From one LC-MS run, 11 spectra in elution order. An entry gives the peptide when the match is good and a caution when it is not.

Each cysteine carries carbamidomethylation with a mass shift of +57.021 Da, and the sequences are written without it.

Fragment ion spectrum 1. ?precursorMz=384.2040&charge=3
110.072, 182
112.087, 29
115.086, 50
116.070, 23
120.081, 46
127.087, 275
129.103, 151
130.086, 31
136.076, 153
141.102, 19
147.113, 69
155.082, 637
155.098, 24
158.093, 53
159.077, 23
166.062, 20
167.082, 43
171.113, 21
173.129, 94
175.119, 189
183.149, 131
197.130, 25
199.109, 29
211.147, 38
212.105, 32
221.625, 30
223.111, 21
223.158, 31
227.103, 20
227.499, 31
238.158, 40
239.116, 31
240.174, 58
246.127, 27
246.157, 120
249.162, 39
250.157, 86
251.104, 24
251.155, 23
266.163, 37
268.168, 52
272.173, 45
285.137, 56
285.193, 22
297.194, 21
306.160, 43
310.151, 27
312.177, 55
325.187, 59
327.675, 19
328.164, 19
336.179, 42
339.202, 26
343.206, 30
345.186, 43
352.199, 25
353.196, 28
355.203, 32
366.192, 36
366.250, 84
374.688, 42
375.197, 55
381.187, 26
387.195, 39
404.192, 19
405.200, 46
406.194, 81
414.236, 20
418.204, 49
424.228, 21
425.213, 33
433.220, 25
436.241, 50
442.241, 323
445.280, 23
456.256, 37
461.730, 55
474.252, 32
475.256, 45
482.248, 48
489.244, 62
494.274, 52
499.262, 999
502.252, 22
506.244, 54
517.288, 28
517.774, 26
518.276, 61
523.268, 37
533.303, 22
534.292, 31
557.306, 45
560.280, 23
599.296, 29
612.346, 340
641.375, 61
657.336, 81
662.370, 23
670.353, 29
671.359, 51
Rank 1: AATHIPAAGDAR, 0.90
Peaks accounted for: 110.072: immonium H; 112.087: immonium R-NH3; 115.086: a2; 158.093: y1-NH3; 175.119: y1; 246.157: y2; 353.196: a4; 381.187: b4; 418.204: y4; 489.244: y5; 494.274: b5; 560.280: y6; 657.336: y7; 662.370: b7

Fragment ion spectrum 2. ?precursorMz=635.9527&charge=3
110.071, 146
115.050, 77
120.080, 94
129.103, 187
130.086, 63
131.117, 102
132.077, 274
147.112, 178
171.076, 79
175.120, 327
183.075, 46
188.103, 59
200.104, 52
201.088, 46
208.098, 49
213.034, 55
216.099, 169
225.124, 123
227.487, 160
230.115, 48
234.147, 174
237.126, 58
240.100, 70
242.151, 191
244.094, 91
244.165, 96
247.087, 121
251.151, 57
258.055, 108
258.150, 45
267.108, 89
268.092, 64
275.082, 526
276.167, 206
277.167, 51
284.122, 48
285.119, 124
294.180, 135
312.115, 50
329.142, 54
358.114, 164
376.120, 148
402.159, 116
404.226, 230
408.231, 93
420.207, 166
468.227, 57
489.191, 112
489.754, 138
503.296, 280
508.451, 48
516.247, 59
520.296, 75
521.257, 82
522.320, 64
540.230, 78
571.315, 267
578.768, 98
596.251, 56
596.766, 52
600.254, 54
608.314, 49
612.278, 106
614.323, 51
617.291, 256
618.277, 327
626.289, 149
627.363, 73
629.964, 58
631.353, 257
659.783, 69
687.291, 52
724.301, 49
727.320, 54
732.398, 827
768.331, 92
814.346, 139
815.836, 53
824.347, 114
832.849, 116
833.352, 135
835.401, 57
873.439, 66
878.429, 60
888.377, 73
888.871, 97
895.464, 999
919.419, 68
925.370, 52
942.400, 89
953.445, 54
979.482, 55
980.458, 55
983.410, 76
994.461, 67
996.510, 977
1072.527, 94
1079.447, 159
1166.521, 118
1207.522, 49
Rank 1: LQEAEQQHQSDCSAFK, 0.99
Peaks accounted for: 110.071: immonium H; 120.080: immonium F; 129.103: y1-H2O; 130.086: y1-NH3; 147.112: y1; 225.124: b2-NH3; 242.151: b2; 294.180: y2; 540.230: y9 2+; 612.278: y5; 659.783: y11-NH3 2+; 724.301: y12-NH3 2+; 727.320: y6; 768.331: y13 2+; 814.346: y7; 824.347: y14-NH3 2+; 832.849: y14 2+; 833.352: y14 2+ 13C; 888.377: y15-NH3 2+; 888.871: y15-NH3 2+ 13C; 925.370: y8-NH3; 942.400: y8; 1079.447: y9; 1207.522: y10
Probable co-eluting peptide: NCTYTQVQTR, 2+, precursor 635.80. Ions: 175.120: y1; 275.082: b2; 276.167: y2; 404.226: y3; 503.296: y4; 631.353: y5; 732.398: y6; 895.464: y7; 996.510: y8

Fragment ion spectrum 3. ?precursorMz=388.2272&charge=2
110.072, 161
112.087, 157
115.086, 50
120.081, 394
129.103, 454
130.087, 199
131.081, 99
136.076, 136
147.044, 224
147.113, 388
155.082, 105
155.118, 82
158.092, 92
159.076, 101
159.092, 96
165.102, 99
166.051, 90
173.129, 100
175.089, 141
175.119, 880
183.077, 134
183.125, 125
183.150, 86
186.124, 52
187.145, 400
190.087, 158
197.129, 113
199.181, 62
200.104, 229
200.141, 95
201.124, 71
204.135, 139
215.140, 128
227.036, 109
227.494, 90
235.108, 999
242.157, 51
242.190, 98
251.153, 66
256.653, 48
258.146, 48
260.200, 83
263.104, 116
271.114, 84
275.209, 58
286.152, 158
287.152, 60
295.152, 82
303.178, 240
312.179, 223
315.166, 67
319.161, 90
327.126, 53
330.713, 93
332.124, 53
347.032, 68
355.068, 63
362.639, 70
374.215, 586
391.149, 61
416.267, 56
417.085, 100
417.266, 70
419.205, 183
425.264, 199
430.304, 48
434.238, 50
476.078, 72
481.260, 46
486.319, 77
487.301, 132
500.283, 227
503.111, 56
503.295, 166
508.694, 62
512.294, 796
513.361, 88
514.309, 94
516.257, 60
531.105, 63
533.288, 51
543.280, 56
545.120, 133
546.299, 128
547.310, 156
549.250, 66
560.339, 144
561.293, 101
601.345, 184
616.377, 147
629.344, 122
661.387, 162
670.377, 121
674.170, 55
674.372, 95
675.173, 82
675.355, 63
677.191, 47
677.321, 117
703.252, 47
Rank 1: KGGSWIK, 0.30 or anything else, 0.70
Peaks accounted for: 129.103: y1-H2O; 130.087: y1-NH3; 147.113: y1; 159.092: immonium W; 186.124: b2; 242.190: y2-H2O; 260.200: y2; 516.257: b5; 601.345: a6; 629.344: b6

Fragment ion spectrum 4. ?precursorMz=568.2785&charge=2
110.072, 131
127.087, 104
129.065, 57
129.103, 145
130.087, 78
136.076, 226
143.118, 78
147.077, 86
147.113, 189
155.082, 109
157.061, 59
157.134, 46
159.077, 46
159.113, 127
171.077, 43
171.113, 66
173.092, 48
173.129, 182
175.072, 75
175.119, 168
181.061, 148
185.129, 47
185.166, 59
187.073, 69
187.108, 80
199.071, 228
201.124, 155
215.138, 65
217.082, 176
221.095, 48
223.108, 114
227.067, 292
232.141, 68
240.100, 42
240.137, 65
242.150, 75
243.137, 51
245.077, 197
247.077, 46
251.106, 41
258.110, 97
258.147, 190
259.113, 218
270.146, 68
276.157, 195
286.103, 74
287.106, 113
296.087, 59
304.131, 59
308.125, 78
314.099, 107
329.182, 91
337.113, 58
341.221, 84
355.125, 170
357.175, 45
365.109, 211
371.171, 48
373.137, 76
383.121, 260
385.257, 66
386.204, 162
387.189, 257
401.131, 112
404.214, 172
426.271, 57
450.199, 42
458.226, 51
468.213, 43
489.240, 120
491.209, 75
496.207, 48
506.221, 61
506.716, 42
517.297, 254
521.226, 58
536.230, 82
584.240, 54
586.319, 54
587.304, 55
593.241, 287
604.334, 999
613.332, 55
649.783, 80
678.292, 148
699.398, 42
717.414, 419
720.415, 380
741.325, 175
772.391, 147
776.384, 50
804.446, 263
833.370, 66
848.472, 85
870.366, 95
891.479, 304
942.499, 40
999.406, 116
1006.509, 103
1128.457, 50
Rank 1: EDSSLSLQEK, 0.99
Peaks accounted for: 129.103: y1-H2O; 130.087: y1-NH3; 147.113: y1; 217.082: a2; 227.067: b2-H2O; 245.077: b2; 258.147: y2-H2O; 276.157: y2; 314.099: b3-H2O; 329.182: internal SLQ; 386.204: y3-H2O; 387.189: y3-NH3; 401.131: b4-H2O; 404.214: y3; 458.226: internal SLQE; 517.297: y4; 586.319: y5-H2O; 587.304: y5-NH3; 604.334: y5; 699.398: y6-H2O; 717.414: y6; 804.446: y7; 891.479: y8; 1006.509: y9
Probable co-eluting peptide: VSYGIGEEEHDQEGR, 3+, precursor 568.92. Ions: 175.119: y1; 187.108: b2; 232.141: y2; 489.240: y4; 741.325: y6; 870.366: y7; 1128.457: y9

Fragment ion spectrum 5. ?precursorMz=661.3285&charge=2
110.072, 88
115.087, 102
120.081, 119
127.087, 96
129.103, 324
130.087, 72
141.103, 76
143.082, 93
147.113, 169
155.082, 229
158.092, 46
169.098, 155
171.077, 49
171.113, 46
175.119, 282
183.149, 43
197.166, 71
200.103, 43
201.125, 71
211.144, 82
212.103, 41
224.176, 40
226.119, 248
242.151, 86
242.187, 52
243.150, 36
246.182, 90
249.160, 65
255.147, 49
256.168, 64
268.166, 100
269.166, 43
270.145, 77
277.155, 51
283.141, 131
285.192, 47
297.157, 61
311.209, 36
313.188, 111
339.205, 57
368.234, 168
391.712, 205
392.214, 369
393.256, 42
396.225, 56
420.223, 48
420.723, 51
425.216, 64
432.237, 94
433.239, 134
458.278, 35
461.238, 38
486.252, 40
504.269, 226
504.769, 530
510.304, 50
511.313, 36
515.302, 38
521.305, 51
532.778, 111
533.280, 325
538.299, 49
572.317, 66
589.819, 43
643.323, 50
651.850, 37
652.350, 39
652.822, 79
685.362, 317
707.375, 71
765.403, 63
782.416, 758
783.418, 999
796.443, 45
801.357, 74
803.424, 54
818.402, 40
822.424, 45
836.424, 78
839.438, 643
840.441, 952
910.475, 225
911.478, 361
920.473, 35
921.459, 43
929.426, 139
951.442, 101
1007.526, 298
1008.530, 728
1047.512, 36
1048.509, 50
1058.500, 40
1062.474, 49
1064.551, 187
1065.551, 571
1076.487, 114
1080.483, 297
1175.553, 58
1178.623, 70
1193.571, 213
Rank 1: KLEDEGEQFVK, 0.90
Peaks accounted for: 120.081: immonium F; 129.103: y1-H2O; 130.087: y1-NH3; 147.113: y1; 224.176: b2-H2O; 242.187: b2; 246.182: y2; 393.256: y3; 486.252: b4; 521.305: y4; 652.822: precursor-NH3 2+; 707.375: y6; 801.357: b7; 818.402: y7-H2O; 836.424: y7; 929.426: b8; 951.442: y8; 1062.474: y9-H2O; 1076.487: b9; 1080.483: y9; 1175.553: b10; 1193.571: y10

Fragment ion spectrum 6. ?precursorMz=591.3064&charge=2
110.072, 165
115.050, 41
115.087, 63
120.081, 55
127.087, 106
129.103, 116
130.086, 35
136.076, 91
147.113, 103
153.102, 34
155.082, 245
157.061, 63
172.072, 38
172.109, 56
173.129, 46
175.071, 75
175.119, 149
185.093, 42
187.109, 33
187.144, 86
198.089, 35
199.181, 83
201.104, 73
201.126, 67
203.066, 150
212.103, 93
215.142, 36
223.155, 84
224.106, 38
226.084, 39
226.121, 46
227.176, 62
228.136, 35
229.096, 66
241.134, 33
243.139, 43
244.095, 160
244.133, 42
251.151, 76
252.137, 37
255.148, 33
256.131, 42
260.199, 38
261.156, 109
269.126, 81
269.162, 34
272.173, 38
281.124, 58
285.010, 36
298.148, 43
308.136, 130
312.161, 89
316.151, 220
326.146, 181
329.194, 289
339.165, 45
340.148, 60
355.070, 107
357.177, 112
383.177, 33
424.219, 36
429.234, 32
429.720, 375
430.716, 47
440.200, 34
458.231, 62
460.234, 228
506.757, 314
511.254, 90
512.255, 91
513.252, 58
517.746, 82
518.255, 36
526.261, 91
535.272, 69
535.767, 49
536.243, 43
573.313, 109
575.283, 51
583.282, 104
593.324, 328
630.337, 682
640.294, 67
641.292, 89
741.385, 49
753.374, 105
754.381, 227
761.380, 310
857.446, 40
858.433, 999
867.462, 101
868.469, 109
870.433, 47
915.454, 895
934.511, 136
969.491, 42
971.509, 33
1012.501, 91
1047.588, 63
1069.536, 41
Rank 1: SDLLLESYNK, 0.90
Peaks accounted for: 129.103: y1-H2O; 130.086: y1-NH3; 136.076: immonium Y; 147.113: y1; 175.071: a2; 203.066: b2; 244.133: y2-NH3; 261.156: y2; 316.151: b3; 424.219: y3; 429.234: b4; 511.254: y4; 640.294: y5; 753.374: y6
Probable co-eluting peptide: GGGPGPMGLMGPR, 2+, precursor 592.29. Ions: 115.050: b2; 172.072: b3; 175.119: y1; 269.126: b4; 272.173: y2; 326.146: b5; 329.194: y3; 460.234: y4; 630.337: y6; 761.380: y7; 858.433: y8; 915.454: y9; 1012.501: y10; 1069.536: y11

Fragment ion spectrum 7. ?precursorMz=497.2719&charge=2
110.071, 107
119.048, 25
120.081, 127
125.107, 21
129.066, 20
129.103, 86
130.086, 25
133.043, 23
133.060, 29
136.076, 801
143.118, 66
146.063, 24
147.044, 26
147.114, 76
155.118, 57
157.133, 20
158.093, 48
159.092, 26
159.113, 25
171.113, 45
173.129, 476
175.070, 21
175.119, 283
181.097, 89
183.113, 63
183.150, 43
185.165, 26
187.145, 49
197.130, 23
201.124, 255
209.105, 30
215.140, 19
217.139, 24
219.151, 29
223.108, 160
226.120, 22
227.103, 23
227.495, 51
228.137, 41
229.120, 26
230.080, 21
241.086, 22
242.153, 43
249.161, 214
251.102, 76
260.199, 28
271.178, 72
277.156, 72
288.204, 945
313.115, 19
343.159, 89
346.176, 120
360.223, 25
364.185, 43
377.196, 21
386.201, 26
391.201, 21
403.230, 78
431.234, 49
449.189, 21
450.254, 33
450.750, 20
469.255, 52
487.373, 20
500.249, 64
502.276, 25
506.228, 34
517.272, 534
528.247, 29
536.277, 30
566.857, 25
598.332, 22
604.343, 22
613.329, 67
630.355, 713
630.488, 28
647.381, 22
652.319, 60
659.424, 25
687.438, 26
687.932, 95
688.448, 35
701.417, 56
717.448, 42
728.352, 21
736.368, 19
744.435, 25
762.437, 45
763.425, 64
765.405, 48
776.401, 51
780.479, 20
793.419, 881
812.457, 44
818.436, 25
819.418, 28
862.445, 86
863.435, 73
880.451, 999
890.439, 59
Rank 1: LSYLNDLR, 0.99
Peaks accounted for: 136.076: immonium Y; 158.093: y1-NH3; 173.129: a2; 175.119: y1; 183.113: b2-H2O; 201.124: b2; 223.108: internal SY-CO; 229.120: internal DL; 249.161: internal YL-CO; 251.102: internal SY; 271.178: y2-NH3; 277.156: internal YL; 288.204: y2; 343.159: internal LND; 346.176: b3-H2O; 364.185: b3; 386.201: y3-NH3; 403.230: y3; 500.249: y4-NH3; 506.228: internal YLND; 517.272: y4; 613.329: y5-NH3; 630.355: y5; 776.401: y6-NH3; 793.419: y6; 819.418: b7; 862.445: y7-H2O; 863.435: y7-NH3; 880.451: y7

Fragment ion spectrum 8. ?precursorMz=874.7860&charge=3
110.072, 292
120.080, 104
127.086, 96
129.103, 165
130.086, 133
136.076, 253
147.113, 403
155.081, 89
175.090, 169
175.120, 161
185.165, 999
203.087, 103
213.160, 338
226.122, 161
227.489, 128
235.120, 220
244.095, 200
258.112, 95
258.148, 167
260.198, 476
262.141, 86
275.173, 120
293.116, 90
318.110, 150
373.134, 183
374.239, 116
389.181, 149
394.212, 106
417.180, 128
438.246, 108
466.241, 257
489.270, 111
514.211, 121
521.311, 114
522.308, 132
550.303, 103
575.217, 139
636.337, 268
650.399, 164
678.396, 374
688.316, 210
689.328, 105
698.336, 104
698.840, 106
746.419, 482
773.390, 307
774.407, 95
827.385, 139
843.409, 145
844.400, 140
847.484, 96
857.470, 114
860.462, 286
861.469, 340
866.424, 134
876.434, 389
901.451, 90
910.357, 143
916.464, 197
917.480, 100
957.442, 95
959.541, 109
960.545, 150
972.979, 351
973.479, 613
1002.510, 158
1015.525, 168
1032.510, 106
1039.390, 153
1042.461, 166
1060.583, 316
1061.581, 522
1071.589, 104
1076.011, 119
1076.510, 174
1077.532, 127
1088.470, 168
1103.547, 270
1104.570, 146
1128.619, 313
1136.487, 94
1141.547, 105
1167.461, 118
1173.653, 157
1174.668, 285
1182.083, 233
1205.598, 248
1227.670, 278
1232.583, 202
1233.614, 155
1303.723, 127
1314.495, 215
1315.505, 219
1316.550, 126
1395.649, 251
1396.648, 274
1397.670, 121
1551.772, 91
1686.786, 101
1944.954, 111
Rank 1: LVSGIAHPGPAAGVYETTQHFNDIK, 0.99
Peaks accounted for: 110.072: immonium H; 120.080: immonium F; 129.103: y1-H2O; 130.086: y1-NH3; 136.076: immonium Y; 147.113: y1; 185.165: a2; 213.160: b2; 258.148: internal SGI; 260.198: y2; 394.212: internal PGPAA; 489.270: y4; 636.337: y5; 650.399: a7; 678.396: b7; 689.328: y11-H2O 2+; 698.336: y11 2+; 698.840: y11 2+ 13C; 773.390: y6; 901.451: y7; 916.464: b19-H2O 2+; 972.979: y18 2+; 973.479: y18 2+ 13C; 1002.510: y8; 1032.510: y19-H2O 2+; 1071.589: b12; 1103.547: y9; 1128.619: b13; 1182.083: b23 2+; 1205.598: y23 2+; 1227.670: b14; 1232.583: y10; 1395.649: y11; 1396.648: y11 13C; 1551.772: y13; 1944.954: y18
Probable co-eluting peptide: AMDQEITVNPQFVQK, 2+, precursor 874.44. Ions: 203.087: b2; 275.173: y2; 374.239: y3; 521.311: y4; 575.217: b5; 746.419: y6; 860.462: y7; 1060.583: y9

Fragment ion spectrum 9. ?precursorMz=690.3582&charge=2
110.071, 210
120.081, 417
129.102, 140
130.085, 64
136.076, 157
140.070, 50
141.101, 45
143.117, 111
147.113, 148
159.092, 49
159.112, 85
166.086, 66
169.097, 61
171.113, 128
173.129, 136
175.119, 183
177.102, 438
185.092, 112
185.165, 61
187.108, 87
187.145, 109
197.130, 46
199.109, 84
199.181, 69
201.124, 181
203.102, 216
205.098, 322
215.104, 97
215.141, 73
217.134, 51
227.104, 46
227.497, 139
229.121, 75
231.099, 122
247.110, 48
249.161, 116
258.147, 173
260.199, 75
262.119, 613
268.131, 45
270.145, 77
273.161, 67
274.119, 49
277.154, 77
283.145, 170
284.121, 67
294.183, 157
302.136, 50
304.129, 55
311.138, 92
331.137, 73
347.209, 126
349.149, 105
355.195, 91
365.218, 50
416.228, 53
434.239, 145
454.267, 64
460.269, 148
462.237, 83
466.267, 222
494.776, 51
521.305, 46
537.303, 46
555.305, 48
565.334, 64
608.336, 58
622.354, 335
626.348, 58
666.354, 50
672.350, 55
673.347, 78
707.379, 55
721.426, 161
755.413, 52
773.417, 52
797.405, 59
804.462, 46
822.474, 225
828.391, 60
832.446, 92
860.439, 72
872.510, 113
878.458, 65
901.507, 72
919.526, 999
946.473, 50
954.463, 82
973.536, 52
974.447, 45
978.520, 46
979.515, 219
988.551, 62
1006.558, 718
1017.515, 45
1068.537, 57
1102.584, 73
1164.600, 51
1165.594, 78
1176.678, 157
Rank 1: VDSVTDEINFLK, 0.90
Peaks accounted for: 120.081: immonium F; 129.102: y1-H2O; 130.085: y1-NH3; 147.113: y1; 187.108: a2; 215.104: b2; 260.199: y2; 284.121: b3-H2O; 302.136: b3; 521.305: y4; 878.458: y7; 979.515: y8

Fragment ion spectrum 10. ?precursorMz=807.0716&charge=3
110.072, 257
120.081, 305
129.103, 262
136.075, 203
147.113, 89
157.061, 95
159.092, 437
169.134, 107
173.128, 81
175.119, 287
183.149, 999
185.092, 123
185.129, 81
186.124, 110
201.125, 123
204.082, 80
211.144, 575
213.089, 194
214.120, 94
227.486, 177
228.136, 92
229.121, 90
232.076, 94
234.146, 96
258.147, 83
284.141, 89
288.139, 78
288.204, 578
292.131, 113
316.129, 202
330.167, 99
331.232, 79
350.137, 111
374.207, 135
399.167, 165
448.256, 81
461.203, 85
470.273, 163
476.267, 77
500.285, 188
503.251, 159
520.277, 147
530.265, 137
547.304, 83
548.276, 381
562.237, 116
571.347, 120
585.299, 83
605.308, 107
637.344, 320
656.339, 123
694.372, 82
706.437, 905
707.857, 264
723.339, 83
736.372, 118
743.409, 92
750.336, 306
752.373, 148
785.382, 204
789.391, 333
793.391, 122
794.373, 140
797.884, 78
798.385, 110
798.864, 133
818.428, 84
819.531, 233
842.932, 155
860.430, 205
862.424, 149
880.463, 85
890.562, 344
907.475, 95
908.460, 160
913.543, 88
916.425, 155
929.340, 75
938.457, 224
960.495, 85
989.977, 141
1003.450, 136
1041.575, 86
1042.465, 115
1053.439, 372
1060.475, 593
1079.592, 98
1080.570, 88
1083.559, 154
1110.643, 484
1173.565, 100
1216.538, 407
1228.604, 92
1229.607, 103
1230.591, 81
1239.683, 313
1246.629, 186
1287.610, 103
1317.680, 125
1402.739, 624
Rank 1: EWIKPIMFSGGIGSMEADHVSK, 0.90
Peaks accounted for: 110.072: immonium H; 120.081: immonium F; 129.103: y1-H2O; 147.113: y1; 159.092: immonium W; 228.136: internal GGI; 234.146: y2; 258.147: internal IGS; 288.139: a2; 292.131: internal FSG; 316.129: b2; 470.273: y4; 585.299: y5; 637.344: b5-NH3; 656.339: y6; 752.373: b14 2+; 785.382: y7; 880.463: b7-H2O; 916.425: y8; 1003.450: y9; 1042.465: y10-H2O; 1060.475: y10; 1173.565: y11; 1228.604: b11-H2O; 1229.607: b11-NH3; 1230.591: y12; 1246.629: b11; 1287.610: y13

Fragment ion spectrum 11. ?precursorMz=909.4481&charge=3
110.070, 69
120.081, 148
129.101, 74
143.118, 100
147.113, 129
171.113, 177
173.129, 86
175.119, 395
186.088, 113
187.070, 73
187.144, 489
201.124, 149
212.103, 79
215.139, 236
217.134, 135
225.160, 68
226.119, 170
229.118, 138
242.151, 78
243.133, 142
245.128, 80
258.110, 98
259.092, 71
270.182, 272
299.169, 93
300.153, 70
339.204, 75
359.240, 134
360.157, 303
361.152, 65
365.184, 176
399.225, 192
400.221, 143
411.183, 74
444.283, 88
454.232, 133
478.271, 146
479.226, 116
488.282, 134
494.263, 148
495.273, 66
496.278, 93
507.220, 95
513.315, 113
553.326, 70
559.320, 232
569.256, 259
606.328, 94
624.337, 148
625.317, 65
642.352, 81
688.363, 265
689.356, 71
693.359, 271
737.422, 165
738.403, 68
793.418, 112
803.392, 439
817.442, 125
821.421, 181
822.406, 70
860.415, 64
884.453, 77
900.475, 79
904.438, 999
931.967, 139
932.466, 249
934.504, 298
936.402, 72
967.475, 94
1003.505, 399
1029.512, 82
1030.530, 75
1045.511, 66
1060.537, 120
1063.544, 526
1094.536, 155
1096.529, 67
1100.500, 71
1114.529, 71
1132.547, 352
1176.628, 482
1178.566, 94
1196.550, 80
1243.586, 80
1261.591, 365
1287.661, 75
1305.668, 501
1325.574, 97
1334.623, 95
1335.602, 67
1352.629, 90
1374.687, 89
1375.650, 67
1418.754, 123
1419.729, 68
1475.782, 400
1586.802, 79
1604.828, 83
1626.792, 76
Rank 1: GLVEPQIDDPNSSLEEVTDEAEAIR, 0.90
Peaks accounted for: 143.118: a2; 171.113: b2; 175.119: y1; 270.182: b3; 339.204: internal PQI; 359.240: y3; 399.225: b4; 454.232: internal VEPQ; 478.271: b5-H2O; 488.282: y4; 496.278: b5; 559.320: y5; 569.256: internal PQIDD; 606.328: b6-H2O; 624.337: b6; 688.363: y6; 737.422: b7; 803.392: y7; 904.438: y8; 967.475: b9; 1003.505: y9; 1114.529: y10-H2O; 1132.547: y10; 1178.566: b11; 1243.586: y11-H2O; 1261.591: y11; 1334.623: b13-H2O; 1335.602: b13-NH3; 1352.629: b13; 1374.687: y12
Probable co-eluting peptide: TLQGLEIELQSQLSMK, 2+, precursor 909.49. Ions: 147.113: y1; 215.139: b2; 365.184: y3; 400.221: b4; 693.359: y6; 821.421: y7; 934.504: y8; 1063.544: y9; 1176.628: y10; 1305.668: y11; 1418.754: y12; 1475.782: y13

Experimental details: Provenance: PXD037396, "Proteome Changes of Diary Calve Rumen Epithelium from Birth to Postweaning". The origin of the sample is Bos taurus. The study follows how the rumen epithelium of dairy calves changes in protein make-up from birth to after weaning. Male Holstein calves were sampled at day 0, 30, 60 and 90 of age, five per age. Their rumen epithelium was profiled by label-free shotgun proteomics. Experimental condition: strain: Holstein; material: rumen epithelium. Digested with trypsin. Which instrument and fragmentation? Q Exactive HF and HCD.